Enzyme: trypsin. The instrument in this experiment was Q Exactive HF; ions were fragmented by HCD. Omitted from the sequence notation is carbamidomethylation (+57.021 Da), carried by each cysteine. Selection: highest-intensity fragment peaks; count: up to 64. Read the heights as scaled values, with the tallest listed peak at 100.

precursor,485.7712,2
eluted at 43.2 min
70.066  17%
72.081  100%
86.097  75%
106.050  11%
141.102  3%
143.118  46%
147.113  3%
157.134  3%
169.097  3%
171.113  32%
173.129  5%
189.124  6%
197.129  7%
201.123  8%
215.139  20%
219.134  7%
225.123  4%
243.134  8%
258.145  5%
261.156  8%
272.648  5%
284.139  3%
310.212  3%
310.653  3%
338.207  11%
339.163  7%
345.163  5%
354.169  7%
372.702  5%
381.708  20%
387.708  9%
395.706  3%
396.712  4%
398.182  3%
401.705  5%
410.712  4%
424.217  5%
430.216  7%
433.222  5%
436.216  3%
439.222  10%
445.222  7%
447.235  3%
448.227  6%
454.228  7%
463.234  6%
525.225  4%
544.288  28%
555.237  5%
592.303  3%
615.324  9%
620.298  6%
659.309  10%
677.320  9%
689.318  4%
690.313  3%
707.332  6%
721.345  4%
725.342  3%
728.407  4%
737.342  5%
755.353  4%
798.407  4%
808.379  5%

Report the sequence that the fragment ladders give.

Precursor record: m/z 485.7712 | charge 2+ | neutral mass 969.528 Da.

y ladder (C-terminus first), start = water + proton (19.018):
y1 147.113: +128.095 = K
y2 261.156: +114.043 = N
y3 447.235: +186.079 = W
y4 544.288: +97.053 = P
y5 615.324: +71.036 = A
y6 728.407: +113.083 = L/I
MH+ - last y ion: 242.13 = tentatively E + L/I, or K + N, order unknown

What the steps support is <242.13>LAPWNK; they leave the rest open. L stands for leucine or isoleucine, which have the same mass.

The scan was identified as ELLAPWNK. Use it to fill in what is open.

The gap of 242.13 is EL, calculated 242.127.
The whole peptide comes to 969.528 Da, against 969.528 measured.

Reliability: near certain, 99%
Annotated peaks: 86.10 = L/I immonium; 544.29 = y4; 215.14 = a2; 70.07 = P immonium; 338.21 = b3-H2O; 615.32 = y5; 261.16 = y2; 243.13 = b2; 272.65 = y4++; 225.12 = b2-H2O; 728.41 = y6; 447.24 = y3; 398.18 = int(PWN); 147.11 = y1